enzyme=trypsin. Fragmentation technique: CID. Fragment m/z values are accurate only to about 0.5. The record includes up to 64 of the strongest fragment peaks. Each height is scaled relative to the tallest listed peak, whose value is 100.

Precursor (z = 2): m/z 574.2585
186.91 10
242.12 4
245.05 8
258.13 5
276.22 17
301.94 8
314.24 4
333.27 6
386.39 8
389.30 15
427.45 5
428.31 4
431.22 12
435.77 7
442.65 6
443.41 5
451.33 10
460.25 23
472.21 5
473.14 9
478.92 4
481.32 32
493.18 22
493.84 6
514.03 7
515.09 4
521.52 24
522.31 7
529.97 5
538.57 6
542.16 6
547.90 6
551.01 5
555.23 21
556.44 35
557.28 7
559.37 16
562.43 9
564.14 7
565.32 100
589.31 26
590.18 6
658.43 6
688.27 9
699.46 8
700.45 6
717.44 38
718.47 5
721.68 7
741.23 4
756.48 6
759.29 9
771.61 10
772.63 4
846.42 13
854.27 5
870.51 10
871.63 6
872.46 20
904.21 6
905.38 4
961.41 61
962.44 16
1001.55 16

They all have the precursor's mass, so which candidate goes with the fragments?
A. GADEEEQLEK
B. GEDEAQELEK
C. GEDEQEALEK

C - GEDEQEALEK.

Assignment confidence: confident, 99%
Annotated peaks:
y2 276.22
y3 389.30
y4 460.25
y5 589.31
y6 717.44
y7 846.42
y8 961.41
y8^2+ 481.32
b2 186.91
b3 301.94
b4 431.22
b5 559.37
b6 688.27
b7 759.29
b8 872.46
b9 1001.55
y2-H2O 258.13
y6-H2O 699.46
b5-NH3 542.16
b7-H2O 741.23
b8-H2O 854.27
parent-H2O^2+ 565.32
y5 isotope 590.18
y6 isotope 718.47
y8 isotope 962.44